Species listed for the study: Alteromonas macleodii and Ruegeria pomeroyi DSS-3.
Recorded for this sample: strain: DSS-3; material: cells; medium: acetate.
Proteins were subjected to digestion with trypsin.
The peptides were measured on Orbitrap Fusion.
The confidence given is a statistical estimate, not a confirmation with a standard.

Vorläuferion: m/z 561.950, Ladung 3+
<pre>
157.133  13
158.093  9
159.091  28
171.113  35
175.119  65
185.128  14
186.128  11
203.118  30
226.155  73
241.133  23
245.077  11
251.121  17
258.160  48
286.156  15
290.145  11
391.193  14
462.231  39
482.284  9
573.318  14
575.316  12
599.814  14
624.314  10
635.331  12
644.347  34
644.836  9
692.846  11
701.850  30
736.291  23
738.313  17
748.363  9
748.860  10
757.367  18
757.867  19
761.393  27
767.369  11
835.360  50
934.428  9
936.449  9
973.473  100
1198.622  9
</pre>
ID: AVEDAPKPDWLATDR - 99%
PTMs: none | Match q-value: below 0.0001 | From protein: Xanthine dehydrogenase, A subunit (xdhA, Q5LVP6) | Residues: 145-159 | Order not shown by the fragments: A1-V2, P6-K7, P8-D9
Assignments:
<pre>
157.133  13 "internal LA-CO"
158.093  9 "y1-NH3"
159.091  28 "imm W"
171.113  35 "b2"
175.119  65 "y1"
185.128  14 "internal LA"
186.128  11 "?"
203.118  30 "?"
226.155  73 "internal PK"
241.133  23 "?"
245.077  11 "internal ED"
251.121  17 "?"
258.160  48 "?"
286.156  15 "?"
290.145  11 "y2"
391.193  14 "y3"
462.231  39 "y4"
482.284  9 "?"
573.318  14 "?"
575.316  12 "y5"
599.814  14 "y10++"
624.314  10 "internal PKPDW"
635.331  12 "y11++"
644.347  34 "?"
644.836  9 "?"
692.846  11 "y12++"
701.850  30 "?"
736.291  23 "?"
738.313  17 "?"
748.363  9 "y13-H2O++"
748.860  10 "y13-NH3++"
757.367  18 "y13++"
757.867  19 "y13++ M+1"
761.393  27 "y6"
767.369  11 "?"
835.360  50 "?"
934.428  9 "?"
936.449  9 "?"
973.473  100 "y8"
1198.622  9 "y10"
</pre>